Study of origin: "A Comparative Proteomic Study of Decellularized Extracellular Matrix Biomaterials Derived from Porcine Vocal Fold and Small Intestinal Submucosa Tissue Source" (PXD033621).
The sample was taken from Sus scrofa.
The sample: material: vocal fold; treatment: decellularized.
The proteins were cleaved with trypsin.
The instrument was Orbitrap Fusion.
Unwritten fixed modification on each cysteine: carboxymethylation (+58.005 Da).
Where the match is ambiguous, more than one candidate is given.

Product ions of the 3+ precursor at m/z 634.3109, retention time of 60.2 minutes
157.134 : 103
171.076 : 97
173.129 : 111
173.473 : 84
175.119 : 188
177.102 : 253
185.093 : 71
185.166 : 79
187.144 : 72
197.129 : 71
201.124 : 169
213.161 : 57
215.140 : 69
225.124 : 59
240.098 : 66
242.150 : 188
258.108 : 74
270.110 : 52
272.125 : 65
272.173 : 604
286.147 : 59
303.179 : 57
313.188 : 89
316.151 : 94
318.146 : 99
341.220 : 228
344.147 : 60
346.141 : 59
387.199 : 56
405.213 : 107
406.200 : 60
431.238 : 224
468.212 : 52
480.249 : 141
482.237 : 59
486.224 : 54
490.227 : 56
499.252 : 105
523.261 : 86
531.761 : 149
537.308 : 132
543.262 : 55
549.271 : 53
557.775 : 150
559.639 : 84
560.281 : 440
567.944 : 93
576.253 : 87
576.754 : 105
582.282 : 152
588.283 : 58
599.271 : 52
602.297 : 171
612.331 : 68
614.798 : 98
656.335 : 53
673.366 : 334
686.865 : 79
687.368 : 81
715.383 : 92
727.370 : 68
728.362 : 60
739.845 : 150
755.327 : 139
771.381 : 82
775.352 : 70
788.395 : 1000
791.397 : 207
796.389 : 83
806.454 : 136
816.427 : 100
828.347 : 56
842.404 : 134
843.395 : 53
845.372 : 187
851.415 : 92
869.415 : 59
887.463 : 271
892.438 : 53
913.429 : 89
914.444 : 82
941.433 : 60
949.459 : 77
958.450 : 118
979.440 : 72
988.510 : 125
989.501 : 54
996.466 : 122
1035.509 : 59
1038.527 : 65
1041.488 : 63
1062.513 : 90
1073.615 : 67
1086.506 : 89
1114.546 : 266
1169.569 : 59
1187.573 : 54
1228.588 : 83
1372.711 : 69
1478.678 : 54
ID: LQQELDDATVDLEQQR
Confidence in the match: 99%
Modified residues: none; Chemical formula: C78H129N23O32; Theoretical neutral mass: 1899.9174 Da; Matched intensity: 34%; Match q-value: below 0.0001; Observed mass: 1899.911 Da
Peak assignments:
y6 788.395
y4 560.281
y5 673.366
y7 887.463
y3 431.238
b2 242.150
y1 175.119
b7 842.404
y8 988.510
b9-H2O 996.466
b4 499.252
int(TVD) 316.151
b8 913.429
b11 1228.588
b5 612.331
b6 727.370
int(LDD) 344.147
b2-NH3 225.124
y2-NH3 286.147
y2 303.179
y4-NH3 543.262
int(QELD) 486.224
y5-NH3 656.335